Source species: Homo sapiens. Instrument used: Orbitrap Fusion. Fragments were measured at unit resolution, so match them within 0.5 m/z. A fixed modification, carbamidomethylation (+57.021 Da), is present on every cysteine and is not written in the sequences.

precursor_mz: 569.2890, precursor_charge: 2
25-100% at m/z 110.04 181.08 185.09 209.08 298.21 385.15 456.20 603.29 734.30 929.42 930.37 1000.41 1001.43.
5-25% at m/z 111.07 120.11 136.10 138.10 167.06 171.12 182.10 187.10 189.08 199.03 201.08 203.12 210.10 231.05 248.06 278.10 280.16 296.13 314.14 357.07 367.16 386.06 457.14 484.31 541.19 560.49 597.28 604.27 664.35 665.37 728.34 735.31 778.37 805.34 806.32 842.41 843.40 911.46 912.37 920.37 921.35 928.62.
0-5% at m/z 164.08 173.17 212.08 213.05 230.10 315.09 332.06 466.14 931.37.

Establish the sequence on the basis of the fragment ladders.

From precursor m/z 569.2890 and charge 2+, the neutral mass comes to 1136.563 Da.

y ladder as read from the C-terminus, with water plus a proton (19.018) as the base:
y? 185.09: +166.07 = an unassigned stretch
y? 298.21: +113.12 = L/I
y? 484.31: +186.10 = possibly W, or A + D, or E + G, or S + V (order not shown)
y? 597.28: +112.97 = L/I
y? 728.34: +131.06 = M
y? 842.41: +114.07 = N
y? 929.42: +87.01 = S
y? 1000.41: +70.99 = A
Spacing between the final y ion and MH+: 137.16 = H

Reading the b ions from the N-terminus, with a proton (1.007) as the start:
b2 209.08: +208.07 = possibly A + H (order not shown)
b3 296.13: +87.05 = S
b5 541.19: +245.06 = possibly M + N (order not shown)

What the steps support is HASNML<186.10>L<166.07>; they leave the rest open. L is written for L/I.

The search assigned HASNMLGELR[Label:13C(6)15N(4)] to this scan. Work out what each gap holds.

GE weighs 186.064, for the gap of 186.10.
R[Label:13C(6)15N(4)] weighs 166.109, for the gap of 166.07.
The peptide's calculated mass is 1136.564 Da.

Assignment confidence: confident
Peak identities: y8 929.42, b2 209.08, y9 1000.41, a2 181.08, y8 isotope 930.37, y1 185.09, y9 isotope 1001.43, y8-H2O 2+ 456.20, y2 298.21, parent-H2O 2+ 560.49, y7 842.41, b3 296.13, y5 597.28, y4 484.31, y8-H2O 911.46, y6 728.34, y1-H2O 167.06, y7 isotope 843.40, y2-H2O 280.16, b5 541.19, b3-H2O 278.10, y4-H2O 466.14